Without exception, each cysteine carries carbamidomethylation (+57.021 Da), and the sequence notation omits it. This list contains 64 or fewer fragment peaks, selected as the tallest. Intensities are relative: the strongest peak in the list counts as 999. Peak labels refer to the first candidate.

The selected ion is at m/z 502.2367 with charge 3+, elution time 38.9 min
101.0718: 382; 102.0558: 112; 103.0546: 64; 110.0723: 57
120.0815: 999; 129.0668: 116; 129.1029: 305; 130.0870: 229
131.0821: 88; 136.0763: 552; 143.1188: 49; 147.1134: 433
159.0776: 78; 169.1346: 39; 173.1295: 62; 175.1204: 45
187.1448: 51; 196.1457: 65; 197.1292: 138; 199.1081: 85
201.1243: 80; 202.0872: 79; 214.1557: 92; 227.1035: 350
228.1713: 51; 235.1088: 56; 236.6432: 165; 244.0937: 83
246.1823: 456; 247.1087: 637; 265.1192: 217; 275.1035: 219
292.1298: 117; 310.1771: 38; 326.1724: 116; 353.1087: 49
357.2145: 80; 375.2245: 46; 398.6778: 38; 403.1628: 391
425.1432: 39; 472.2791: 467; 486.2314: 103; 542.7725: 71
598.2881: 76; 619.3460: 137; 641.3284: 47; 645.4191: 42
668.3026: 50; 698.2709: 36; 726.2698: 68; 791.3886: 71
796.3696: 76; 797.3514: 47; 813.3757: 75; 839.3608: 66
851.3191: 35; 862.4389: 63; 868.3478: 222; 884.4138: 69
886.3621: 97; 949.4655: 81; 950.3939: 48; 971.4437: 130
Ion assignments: Q immonium at 101.0718 | a1 at 102.0558 | F immonium at 120.0815 | int(AG) at 129.0668 | y1-H2O at 129.1029 | y1-NH3 at 130.0870 | int(SA-CO) at 131.0821 | Y immonium at 136.0763 | y1 at 147.1134 | int(SA) at 159.0776 | int(IS-CO) at 173.1295 | int(PE-CO) at 199.1081 | int(IS) at 201.1243 | int(PE) at 227.1035 | y2-H2O at 228.1713 | y4++ at 236.6432 | y2 at 246.1823 | a2 at 265.1192 | b2-H2O at 275.1035 | int(YQ) at 292.1298 | y5++ at 310.1771 | int(PEV) at 326.1724 | int(SAGD(+21.98)) at 353.1087 | y3-H2O at 357.2145 | y3 at 375.2245 | y7-NH3++ at 398.6778 | b3-H2O at 403.1628 | y4 at 472.2791 | y9++ at 486.2314 | y10++ at 542.7725 | y11-NH3++ at 598.2881 | y5 at 619.3460 | y7 at 813.3757 | b8-H2O at 868.3478 | y8 at 884.4138 | b8 at 886.3621 | y9 at 971.4437
Top candidate: EYQISAGDFPEVK + a sodium ion in place of a proton (+21.982 Da) (site open) [0.90]
Protein's organism: Homo sapiens

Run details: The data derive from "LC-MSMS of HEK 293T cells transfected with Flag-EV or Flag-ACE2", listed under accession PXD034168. The origin of the sample is Homo sapiens. Recorded for this sample: strain: HEK293T; material: cell lysate; genotype: Flag empty vector; treatment: bait: none (Flag empty vector control); extract: anti-FLAG M2 immunoprecipitation, whole gel lane. Protease used: trypsin. Tandem mass spectra were obtained on Q Exactive HF by means of HCD fragmentation.